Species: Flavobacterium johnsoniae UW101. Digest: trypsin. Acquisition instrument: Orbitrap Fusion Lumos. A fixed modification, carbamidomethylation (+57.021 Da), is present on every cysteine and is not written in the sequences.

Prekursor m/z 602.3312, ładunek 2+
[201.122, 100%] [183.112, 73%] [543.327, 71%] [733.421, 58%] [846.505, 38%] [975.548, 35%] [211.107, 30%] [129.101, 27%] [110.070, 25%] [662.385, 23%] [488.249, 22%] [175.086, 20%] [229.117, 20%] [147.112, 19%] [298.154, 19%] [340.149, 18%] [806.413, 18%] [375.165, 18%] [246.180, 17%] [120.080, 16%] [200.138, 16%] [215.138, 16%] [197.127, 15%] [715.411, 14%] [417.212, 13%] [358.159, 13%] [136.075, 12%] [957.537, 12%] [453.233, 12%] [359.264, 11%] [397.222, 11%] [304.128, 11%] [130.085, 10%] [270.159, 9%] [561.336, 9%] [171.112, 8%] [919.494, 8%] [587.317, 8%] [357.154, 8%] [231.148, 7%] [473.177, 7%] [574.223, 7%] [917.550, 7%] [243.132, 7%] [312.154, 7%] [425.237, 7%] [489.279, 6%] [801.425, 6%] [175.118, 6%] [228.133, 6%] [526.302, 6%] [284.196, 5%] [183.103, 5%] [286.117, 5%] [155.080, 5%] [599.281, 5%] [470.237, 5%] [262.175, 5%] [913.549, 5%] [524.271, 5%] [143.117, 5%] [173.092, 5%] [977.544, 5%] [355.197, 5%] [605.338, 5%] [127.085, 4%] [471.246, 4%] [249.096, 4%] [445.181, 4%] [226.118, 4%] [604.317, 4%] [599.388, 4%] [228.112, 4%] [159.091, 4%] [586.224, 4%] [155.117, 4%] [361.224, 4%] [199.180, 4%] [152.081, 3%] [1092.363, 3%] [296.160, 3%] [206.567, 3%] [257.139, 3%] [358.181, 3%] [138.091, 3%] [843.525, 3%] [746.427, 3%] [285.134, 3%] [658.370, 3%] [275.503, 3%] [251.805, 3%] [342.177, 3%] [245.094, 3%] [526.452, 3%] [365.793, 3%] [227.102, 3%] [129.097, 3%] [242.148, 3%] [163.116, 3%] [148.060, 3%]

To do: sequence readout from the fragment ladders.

The 2+ precursor at m/z 602.3312 corresponds to a neutral mass of 1202.648 Da.

y series, read from the C-terminus, beginning at water plus a proton (19.018):
y1 147.112: +128.094 = K
y2 246.180: +99.068 = V
y3 359.264: +113.084 = L/I
y? 561.336: +202.072 = a gap consistent with A + M, or D + S
y? 662.385: +101.049 = T
y? 733.421: +71.036 = A
y? 846.505: +113.084 = L/I
y? 975.548: +129.043 = E
What is left from the last y ion to MH+: 228.11 = a gap consistent with D + L/I, or E + V, or M + P

b ions read from the N-terminal end; the starting point is a proton (1.007):
b2 229.117: +228.110 = a gap consistent with D + L/I, or E + V, or M + P
b3 358.159: +129.042 = E
b4 471.246: +113.087 = L/I

Reading, N- to C-terminus: (228.110 Da)ELAT(202.072 Da)LVK (unresolved stretches are given as masses). L is written for L/I.

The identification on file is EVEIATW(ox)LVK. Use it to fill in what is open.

The gap of 228.110 is EV, calculated 228.111.
The gap of 202.072 is W(ox), calculated 202.074.
Calculated mass 1202.655 Da; observed 1202.648 Da.

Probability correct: 0.90
Ions assigned: y_1 (147.11) | y_2 (246.18) | y_3 (359.26) | y_4 (561.34) | y_5 (662.39) | y_6 (733.42) | y_7 (846.51) | y_8 (975.55) | b_2 (229.12) | b_3 (358.16) | b_4 (471.25) | y_1-18 (129.10) | y_1-17 (130.09) | y_4-18 (543.33) | y_6-18 (715.41) | y_8-18 (957.54) | b_2-18 (211.11) | b_3-18 (340.15) | b_4-18 (453.23) | b_5-18 (524.27) | a_2 (201.12) | ATW(ox)-18 internal (357.15) | ATW(ox) internal (375.17) | TW(ox)L internal (417.21) | IATW(ox) internal (488.25) | imm. W (159.09)